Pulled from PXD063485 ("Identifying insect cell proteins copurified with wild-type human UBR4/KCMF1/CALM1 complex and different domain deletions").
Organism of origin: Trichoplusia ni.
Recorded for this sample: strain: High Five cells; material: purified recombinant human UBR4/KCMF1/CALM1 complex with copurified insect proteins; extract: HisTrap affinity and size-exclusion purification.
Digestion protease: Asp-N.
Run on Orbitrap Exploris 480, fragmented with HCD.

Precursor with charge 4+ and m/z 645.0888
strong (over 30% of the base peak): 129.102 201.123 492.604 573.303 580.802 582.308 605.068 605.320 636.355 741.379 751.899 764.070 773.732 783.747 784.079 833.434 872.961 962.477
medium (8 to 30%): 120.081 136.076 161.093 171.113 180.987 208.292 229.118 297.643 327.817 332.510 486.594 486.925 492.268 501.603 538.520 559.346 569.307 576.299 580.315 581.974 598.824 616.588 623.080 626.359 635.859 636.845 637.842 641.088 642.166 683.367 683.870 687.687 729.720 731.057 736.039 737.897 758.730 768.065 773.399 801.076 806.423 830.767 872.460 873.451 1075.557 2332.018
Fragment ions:
ion	m/z
y2 +AA	161.093
y8	833.434
y9 +E	962.477
y10 +I	1075.557
y21 3+	783.747
b2 +DI	229.118
b12 2+	683.367
b13 2+ +H	751.899
b13 3+	501.603
b15 2+ +IE	872.961
b15 3+	582.308
b20 3+	773.399
b21 3+ +V	806.423
a2	201.123
b12 2+ isotope	683.870
b20 3+ isotope	773.732
y21 3+ isotope	784.079
Best match: DIKNKRLDNPNGHIESC[Carbamidomethyl]RGIVAA (90%)
Formula: C107H181N37O35S
Error: +0.8 ppm
Intensity explained: 38%
Observed mass: 2576.326 Da
Stretches of unproven order: D1-I2, K3-G12, S16-I20